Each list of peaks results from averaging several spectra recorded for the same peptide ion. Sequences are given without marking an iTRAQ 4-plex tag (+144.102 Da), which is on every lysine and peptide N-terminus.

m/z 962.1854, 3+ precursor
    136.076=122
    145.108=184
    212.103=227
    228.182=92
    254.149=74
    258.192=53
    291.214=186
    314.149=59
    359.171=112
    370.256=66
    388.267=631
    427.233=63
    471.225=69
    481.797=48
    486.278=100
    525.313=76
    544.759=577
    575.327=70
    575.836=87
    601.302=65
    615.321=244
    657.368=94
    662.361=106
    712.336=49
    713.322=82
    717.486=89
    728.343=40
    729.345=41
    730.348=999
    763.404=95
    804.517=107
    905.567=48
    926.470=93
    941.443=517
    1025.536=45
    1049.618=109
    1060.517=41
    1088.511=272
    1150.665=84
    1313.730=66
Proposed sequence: INNEDPNFIASIVYTSGTSGKPK
Match confidence: 0.99
Modified residues: only the fixed ones
Calculated monoisotopic mass: 2883.5344 Da
Intensity explained: 76%
Annotated peaks:
291.214: y1
388.267: y2
717.486: y4
804.517: y5
905.567: y6
481.797: y7++
1049.618: y8
525.313: y8++
1150.665: y9
575.836: y9++
1313.730: y10
657.368: y10++
258.192: b1
486.278: b3
615.321: b4
730.348: b5
941.443: b7
1088.511: b8
370.256: y2-H2O
712.336: b5-H2O
713.322: b5-NH3
1060.517: a8
212.103: int. PN
359.171: int. PNF
136.076: imm(Y)
145.108: cleaved tag

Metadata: Organism: Plasmodium falciparum. These are HCD spectra.